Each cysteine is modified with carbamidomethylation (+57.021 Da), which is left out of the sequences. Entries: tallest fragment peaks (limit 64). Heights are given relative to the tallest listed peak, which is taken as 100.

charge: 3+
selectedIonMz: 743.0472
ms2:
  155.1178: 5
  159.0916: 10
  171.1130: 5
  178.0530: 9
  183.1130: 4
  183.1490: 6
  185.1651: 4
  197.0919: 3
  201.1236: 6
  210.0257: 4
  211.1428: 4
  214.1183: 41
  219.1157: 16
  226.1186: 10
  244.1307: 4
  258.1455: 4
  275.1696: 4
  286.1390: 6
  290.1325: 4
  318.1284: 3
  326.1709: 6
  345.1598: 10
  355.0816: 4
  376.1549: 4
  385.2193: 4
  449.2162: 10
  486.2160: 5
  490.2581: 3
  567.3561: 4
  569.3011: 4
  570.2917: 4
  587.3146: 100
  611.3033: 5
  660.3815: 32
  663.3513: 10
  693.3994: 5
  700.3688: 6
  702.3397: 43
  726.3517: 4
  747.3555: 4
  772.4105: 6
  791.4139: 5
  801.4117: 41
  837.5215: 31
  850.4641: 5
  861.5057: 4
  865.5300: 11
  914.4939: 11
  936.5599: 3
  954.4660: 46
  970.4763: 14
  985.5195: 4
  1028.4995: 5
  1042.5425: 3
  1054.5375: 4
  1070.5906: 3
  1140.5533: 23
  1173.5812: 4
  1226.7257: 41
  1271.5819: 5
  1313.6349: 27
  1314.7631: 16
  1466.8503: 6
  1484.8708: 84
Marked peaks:
- y2, 275.1696
- y4, 490.2581
- y5, 587.3146
- y6, 702.3397
- y7, 801.4117
- y8, 914.4939
- y9, 985.5195
- y10, 1042.5425
- y11, 1173.5812
- b2, 171.1130
- b3, 286.1390
- b6, 611.3033
- b10, 1054.5375
- b13, 1313.6349
- y3-H2O, 385.2193
- y5-H2O, 569.3011
- y5-NH3, 570.2917
- y12-NH3, 1271.5819
- a3, 258.1455
- int DPL, 326.1709
Plausible peptides:
- LGDPLDKSIDMGAIVDPSQQK (firm, 99%)
Modifications: none | Formula: C95H159N25O34S | Calculated monoisotopic mass: 2226.1202 Da | Precursor error: -0.2 ppm | Intensity explained: 35% | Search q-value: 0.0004 | Species: Nematostella vectensis | Residues the ladder does not order: L1-G2, P4-D6, K7-D10, S18-Q19, Q20-K21

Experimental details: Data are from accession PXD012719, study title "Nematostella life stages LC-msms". Sample species: Nematostella vectensis. Cleaved with trypsin. Note that the instrument was Q Exactive. Multiply charged fragments may be listed at their singly charged m/z, since the data were charge-deconvoluted.